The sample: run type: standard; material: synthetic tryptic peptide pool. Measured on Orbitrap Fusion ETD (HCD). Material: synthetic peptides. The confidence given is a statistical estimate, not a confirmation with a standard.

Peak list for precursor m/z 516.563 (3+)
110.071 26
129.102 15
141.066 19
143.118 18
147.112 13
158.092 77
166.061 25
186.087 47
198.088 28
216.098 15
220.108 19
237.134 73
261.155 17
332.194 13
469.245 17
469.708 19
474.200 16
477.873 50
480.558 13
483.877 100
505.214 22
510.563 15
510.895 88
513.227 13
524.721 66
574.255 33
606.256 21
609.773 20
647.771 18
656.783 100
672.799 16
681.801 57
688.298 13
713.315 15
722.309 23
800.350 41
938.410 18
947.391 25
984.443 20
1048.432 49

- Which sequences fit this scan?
  NAGSAVTM(ox)SDEHANK [99%]

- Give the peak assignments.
  110.071 H immonium, 129.102 y1-H2O, 147.112 y1, 158.092 a2, 186.087 b2, 198.088 internal-AGS-H2O, 216.098 internal-AGS, 261.155 y2, 332.194 y3, 469.245 y4, 474.200 y8(2+), 510.563 prec-H2O(3+), 524.721 y9(2+), 574.255 y10(2+), 609.773 y11(2+), 672.799 y13-H2O(2+), 681.801 y13(2+), 713.315 y6, 800.350 y7, 947.391 y8, 984.443 y9-CH4SO, 1048.432 y9

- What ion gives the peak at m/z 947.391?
  The peak at m/z 947.391 is assigned to y8, which represents the last 8 residues (MSDEHANK), charge 1+.